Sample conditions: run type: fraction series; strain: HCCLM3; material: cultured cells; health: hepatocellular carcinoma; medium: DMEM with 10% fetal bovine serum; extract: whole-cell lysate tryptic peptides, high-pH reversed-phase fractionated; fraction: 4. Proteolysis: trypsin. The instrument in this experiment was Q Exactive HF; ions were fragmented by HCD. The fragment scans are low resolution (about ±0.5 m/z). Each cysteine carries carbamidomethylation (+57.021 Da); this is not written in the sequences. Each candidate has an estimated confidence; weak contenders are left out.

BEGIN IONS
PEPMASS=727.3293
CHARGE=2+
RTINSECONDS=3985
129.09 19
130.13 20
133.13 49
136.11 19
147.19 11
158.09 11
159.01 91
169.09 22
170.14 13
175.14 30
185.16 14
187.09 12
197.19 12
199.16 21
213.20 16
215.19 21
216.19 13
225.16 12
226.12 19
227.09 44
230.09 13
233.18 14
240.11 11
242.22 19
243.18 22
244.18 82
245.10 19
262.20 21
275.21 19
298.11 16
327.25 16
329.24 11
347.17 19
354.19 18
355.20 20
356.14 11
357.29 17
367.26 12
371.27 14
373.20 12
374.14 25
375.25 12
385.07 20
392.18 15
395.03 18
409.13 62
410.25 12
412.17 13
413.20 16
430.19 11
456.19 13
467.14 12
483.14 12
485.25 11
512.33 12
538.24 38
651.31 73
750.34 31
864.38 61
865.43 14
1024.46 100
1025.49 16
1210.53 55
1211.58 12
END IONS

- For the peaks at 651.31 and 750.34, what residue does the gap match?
  Delta = 99.03; match: valine (V) (residue mass 99.07).

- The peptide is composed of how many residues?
  The peptide is 11 residues long.

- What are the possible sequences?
  DQWCNVLEFSR
Probability: 99%

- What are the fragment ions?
  175.14: y1 +R, 262.20: y2 +S, 409.13: y3 +F, 538.24: y4 +E, 651.31: y5 +L, 750.34: y6 +V, 864.38: y7 +N, 1024.46: y8 +C, 1210.53: y9 +W, 244.18: b2 +DQ, 430.19: b3 +W, 158.09: y1-NH3, 392.18: y3-NH3, 226.12: b2-H2O, 227.09: b2-NH3, 412.17: b3-H2O, 413.20: b3-NH3, 159.01: immonium W, 410.25: y3 M+1, 865.43: y7 M+1, 1025.49: y8 M+1, 1211.58: y9 M+1